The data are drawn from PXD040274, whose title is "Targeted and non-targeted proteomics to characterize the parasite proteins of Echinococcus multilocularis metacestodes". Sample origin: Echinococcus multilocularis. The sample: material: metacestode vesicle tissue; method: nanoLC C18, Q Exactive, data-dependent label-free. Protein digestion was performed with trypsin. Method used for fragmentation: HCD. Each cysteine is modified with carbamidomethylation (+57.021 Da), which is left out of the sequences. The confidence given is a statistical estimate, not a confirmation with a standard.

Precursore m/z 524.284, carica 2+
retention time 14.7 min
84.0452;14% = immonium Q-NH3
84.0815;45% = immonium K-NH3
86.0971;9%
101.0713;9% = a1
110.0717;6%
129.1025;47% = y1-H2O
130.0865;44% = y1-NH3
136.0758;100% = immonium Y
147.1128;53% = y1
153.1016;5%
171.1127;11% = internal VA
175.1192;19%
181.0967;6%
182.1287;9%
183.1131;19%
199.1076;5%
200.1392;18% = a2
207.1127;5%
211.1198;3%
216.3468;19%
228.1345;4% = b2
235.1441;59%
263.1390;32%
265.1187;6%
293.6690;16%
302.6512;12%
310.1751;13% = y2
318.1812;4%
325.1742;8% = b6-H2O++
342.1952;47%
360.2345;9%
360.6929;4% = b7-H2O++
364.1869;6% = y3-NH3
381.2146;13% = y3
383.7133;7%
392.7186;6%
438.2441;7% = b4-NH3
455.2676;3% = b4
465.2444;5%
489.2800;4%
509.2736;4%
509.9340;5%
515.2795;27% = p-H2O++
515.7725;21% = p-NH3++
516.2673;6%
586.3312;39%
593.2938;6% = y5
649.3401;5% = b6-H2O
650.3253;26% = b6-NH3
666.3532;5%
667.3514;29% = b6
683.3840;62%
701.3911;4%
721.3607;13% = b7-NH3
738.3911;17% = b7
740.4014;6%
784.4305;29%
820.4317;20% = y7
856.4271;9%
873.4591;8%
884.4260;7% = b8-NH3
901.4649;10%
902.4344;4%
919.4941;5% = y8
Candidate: QVARPDAYK, 0.99
Modifications: none
Elemental formula: C46H74N14O14
Calculated monoisotopic mass: 1046.5509 Da
Intensity explained: 53%
Bond coverage: 6 of 8
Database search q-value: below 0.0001
From protein: Sorting and assembly machinery component 50 (EmuJ_000320200, A0A068Y267)
Precursor neutral mass: 1046.553 Da
Order taken from the database: A3-R4, P5-D6